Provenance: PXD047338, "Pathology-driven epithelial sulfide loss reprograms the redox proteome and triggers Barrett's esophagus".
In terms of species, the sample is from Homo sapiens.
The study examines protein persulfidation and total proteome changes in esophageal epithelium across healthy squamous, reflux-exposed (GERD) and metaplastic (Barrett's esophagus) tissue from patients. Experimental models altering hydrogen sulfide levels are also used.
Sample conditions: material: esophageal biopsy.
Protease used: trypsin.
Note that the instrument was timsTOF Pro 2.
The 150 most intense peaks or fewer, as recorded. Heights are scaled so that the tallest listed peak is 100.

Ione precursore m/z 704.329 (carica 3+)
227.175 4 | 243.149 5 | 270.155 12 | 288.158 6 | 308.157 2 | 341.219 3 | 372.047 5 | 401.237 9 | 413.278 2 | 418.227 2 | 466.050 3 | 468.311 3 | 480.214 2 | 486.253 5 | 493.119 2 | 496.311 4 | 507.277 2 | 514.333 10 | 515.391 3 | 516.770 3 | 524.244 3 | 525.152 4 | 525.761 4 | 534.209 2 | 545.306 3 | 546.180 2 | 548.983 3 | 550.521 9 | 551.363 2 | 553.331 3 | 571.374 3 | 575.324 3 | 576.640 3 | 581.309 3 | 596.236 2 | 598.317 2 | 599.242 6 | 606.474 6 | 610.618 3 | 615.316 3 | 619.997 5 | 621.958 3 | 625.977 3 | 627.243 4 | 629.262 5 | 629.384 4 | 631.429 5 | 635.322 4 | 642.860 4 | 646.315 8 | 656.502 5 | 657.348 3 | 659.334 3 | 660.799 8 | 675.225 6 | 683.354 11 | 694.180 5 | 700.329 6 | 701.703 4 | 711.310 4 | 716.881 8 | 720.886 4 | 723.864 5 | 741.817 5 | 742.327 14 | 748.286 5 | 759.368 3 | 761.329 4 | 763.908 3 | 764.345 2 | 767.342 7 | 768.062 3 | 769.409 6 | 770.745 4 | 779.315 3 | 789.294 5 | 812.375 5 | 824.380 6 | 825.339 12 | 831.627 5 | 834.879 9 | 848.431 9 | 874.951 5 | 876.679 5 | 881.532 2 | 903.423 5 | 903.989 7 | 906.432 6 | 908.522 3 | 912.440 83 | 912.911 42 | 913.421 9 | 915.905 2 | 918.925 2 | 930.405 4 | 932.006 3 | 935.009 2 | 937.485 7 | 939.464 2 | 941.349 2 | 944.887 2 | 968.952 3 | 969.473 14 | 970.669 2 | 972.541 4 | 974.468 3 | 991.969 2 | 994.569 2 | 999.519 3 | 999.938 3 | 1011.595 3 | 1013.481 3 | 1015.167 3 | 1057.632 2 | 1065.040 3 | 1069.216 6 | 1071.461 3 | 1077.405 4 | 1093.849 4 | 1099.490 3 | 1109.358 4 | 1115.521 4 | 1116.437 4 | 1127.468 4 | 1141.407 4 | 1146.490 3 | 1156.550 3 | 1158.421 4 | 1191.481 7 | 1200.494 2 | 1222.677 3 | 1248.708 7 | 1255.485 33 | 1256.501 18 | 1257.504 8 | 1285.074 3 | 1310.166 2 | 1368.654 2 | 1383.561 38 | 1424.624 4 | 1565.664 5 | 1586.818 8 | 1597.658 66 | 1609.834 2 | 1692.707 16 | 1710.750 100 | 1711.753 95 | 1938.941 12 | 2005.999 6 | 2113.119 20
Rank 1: SSILLDVKPW[Dioxidation]DDETDM[Oxidation]AK
Estimated probability: 0.80
Neutral mass: 2109.965 Da
Fragment matches: 1710.75 is y14, 1711.75 is y14 13C, 912.44 is y15²⁺, 1597.66 is y13, 1383.56 is y11, 1255.49 is y10, 1692.71 is y14-H2O, 825.34 is y7, 514.33 is b5, 401.24 is b4, 1191.48 is y10-CH4SO, 288.16 is b3, 675.23 is int(PW[Dioxidation]DDE), 903.42 is y15-H2O²⁺, 741.82 is y12²⁺, 1141.41 is y9-NH3, 227.18 is int(IL), 635.32 is b11-NH3²⁺, 761.33 is y7-CH4SO, 1158.42 is y9, 496.31 is b5-H2O, 968.95 is y16²⁺, 546.18 is int(PW[Dioxidation]DD), 480.21 is y4